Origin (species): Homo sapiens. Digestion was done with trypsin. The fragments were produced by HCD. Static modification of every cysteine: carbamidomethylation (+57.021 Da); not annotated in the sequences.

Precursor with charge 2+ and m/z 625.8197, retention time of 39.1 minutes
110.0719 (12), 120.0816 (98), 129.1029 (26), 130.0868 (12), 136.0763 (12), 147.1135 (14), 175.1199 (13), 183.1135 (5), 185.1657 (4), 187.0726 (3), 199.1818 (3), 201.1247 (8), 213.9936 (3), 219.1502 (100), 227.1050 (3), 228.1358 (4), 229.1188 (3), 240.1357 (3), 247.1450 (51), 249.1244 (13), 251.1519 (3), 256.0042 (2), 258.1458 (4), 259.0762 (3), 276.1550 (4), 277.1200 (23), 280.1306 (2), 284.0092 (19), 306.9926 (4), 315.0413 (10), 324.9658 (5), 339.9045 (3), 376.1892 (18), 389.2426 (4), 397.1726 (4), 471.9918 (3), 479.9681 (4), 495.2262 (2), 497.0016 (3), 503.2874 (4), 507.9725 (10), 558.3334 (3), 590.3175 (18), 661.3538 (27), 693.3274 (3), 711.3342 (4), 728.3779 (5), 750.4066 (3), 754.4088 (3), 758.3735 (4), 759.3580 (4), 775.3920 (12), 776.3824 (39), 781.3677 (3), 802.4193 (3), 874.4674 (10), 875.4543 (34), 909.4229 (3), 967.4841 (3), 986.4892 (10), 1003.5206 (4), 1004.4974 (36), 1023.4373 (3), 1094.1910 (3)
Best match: VFEVN(+0.98)ASNLEK (confidence 99%)
Mods: deamidation on N5
Molecular formula: C55H87N13O20
Precursor error: +4.6 ppm
Cleavages seen: 9 of 10
From protein: Leucine--tRNA ligase, cytoplasmic (LARS1, Q9P2J5)
Residues: 29-39
Measured neutral mass: 1249.625 Da
Residues whose order the peaks leave open: V1-F2
Explained peaks: 120.0816 = immonium F, 129.1029 = y1-H2O, 130.0868 = y1-NH3, 147.1135 = y1, 187.0726 = int. N(+0.98)A, 201.1247 = int. EV-CO, 219.1502 = a2, 228.1358 = int. NL, 229.1188 = int. EV, 247.1450 = b2, 249.1244 = int. FE-CO, 258.1458 = y2-H2O, 276.1550 = y2, 277.1200 = int. FE, 376.1892 = b3, 389.2426 = y3, 503.2874 = y4, 590.3175 = y5, 661.3538 = y6, 758.3735 = y7-H2O, 759.3580 = y7-NH3, 776.3824 = y7, 875.4543 = y8, 986.4892 = y9-H2O, 1004.4974 = y9